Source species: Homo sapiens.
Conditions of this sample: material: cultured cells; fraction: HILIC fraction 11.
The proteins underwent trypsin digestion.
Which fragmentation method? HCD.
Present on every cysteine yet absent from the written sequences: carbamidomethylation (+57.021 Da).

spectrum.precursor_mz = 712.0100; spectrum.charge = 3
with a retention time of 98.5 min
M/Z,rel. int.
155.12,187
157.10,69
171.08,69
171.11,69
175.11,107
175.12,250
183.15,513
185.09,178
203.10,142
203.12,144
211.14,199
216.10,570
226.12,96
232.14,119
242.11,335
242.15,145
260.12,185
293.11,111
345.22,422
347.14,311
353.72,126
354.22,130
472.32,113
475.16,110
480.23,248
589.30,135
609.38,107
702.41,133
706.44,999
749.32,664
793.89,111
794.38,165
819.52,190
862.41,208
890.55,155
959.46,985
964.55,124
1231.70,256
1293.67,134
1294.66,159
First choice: TNMLLQ[+0.9840]LDGSTPICEDIGR, 95%
Molecular formula: C88H148N24O33S2 | Monoisotopic mass: 2133.0082 Da | Explained intensity: 50% | Backbone bonds with an ion: 9 of 18 | From protein: Mitochondrial-processing peptidase subunit beta (PMPCB, O75439) | Position in protein: 406-424 | Species: Homo sapiens | Neutral mass: 2133.008 Da | Residues the ladder does not order: T1-N2, L4-T11, E15-D16
Fragment annotation: IG internal (171.11) | y1 (175.12) | PI-CO internal (183.15) | PI internal (211.14) | b2 (216.10) | y2 (232.14) | y3 (345.22) | b3 (347.14) | y8++ (480.23) | y5 (589.30) | y6 (749.32) | y7 (862.41) | y8 (959.46)